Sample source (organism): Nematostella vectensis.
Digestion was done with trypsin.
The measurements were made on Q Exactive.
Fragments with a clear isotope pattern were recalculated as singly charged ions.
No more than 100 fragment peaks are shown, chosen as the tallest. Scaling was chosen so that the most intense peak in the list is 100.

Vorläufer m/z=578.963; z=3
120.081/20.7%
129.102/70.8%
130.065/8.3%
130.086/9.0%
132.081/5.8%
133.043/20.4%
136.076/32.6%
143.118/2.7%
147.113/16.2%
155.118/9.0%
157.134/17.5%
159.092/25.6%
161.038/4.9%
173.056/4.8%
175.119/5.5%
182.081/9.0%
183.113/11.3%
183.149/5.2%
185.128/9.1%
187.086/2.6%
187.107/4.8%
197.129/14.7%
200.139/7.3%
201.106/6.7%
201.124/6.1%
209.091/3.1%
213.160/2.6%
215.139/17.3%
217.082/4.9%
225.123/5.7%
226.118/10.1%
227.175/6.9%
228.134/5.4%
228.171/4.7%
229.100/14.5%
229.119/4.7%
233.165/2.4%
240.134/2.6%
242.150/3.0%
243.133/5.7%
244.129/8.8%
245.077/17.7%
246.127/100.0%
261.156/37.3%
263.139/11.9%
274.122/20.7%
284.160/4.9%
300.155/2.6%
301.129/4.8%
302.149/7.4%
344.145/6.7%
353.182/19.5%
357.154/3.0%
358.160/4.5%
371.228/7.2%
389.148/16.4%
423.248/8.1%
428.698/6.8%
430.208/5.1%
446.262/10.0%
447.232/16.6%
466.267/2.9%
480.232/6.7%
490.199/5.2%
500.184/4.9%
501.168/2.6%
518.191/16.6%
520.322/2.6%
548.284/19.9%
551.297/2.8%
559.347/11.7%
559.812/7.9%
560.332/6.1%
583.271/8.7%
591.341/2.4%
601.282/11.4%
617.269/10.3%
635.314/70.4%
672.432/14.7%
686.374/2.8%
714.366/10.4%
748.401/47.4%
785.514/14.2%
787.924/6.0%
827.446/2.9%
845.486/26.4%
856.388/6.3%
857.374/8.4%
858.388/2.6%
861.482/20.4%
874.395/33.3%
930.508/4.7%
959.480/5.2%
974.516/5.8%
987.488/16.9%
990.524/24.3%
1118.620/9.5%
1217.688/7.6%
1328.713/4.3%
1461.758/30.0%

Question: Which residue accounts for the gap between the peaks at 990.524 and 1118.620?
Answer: gap=128.096; residue=lysine (K); residue mass=128.095

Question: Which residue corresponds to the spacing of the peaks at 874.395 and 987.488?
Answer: The distance between the peaks is 113.093, which fits the residue mass of leucine or isoleucine (L/I), 113.084.

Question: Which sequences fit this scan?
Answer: C[Carbamidomethyl]LDEVKEIISTWNK [near certain]

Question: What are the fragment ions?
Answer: 147.113 [y(1)] | 261.156 [y(2)] | 447.232 [y(3)] | 548.284 [y(4)] | 635.314 [y(5)] | 748.401 [y(6)] | 861.482 [y(7)] | 990.524 [y(8)] | 1118.620 [y(9)] | 559.812 [y(9)++] | 1217.688 [y(10)] | 1461.758 [y(12)] | 787.924 [y(13)++] | 274.122 [b(2)] | 389.148 [b(3)] | 518.191 [b(4)] | 874.395 [b(7)] | 987.488 [b(8)] | 129.102 [y(1)-H2O] | 130.086 [y(1)-NH3] | 244.129 [y(2)-NH3] | 430.208 [y(3)-NH3] | 551.297 [y(9)-NH3++] | 1328.713 [y(11)-H2O] | 500.184 [b(4)-H2O] | 856.388 [b(7)-H2O] | 857.374 [b(7)-NH3] | 428.698 [b(7)-H2O++] | 133.043 [a(1)] | 246.127 [a(2)] | 490.199 [a(4)] | 959.480 [a(8)] | 183.113 [internal IS-H2O] | 201.124 [internal IS] | 215.139 [internal EI-CO] | 217.082 [internal DE-CO] | 225.123 [internal EI-H2O] | 227.175 [internal II] | 228.171 [internal VK] | 229.119 [internal LD] | 243.133 [internal EI] | 245.077 [internal DE] | 301.129 [internal WN] | 344.145 [internal DEV] | 358.160 [internal LDE] | 371.228 [internal KEI] | 159.092 [imm W]